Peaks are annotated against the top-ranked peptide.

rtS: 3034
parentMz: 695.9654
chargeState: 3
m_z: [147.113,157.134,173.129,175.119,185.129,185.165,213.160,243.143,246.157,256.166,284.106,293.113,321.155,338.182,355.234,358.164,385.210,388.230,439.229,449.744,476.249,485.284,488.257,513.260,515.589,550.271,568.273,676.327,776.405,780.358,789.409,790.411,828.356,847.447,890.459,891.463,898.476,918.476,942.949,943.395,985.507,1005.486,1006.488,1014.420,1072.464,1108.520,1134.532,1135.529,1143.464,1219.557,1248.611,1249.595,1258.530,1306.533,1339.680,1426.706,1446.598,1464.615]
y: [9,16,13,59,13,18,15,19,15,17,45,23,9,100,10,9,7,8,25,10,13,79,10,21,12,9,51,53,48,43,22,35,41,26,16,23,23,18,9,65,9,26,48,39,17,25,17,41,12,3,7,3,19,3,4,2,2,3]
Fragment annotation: 175.119 is y(1) +R, 338.182 is y(2) +Y, 439.229 is y(3) +T, 568.273 is y(4) +E, 828.356 is y(6) +ME, 1014.420 is y(8) +AD, 1143.464 is y(9) +E, 1306.533 is y(10) +Y, 488.257 is b(4), 780.358 is b(6) +YE, 1072.464 is b(8) +YE, 1258.530 is b(10) +AD, 321.155 is y(2)-NH3
Candidate peptides: {"KVMEYEYEADMEETYR": 0.99}
Modified residues: none
Formula: C90H132N20O33S2
Monoisotopic mass: 2084.8707 Da
Precursor mass error: +1.8 ppm
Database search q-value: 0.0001
Source protein: YLP motif-containing protein 1 (Ylpm1, Q9R0I7)
Residues: 1135-1150
Protein's organism: Mus musculus
Order taken from the database: K1-E4, Y5-E6, A9-D10, M11-E12
Probable co-eluting peptide: AALEDTLAETEAR, charge 2, m/z 695.35; its peaks: 246.157 is y(2), 256.166 is b(3), 385.210 is b(4), 476.249 is y(4), 676.327 is y(6), 789.409 is y(7), 890.459 is y(8), 1005.486 is y(9), 1134.532 is y(10)

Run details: Species sampled: Mus musculus. Recorded for this sample: material: nuclear extract; extract: GFP-trap immunoprecipitate. Digested with trypsin. Fragmentation was carried out by HCD, with Q Exactive HF-X as the instrument.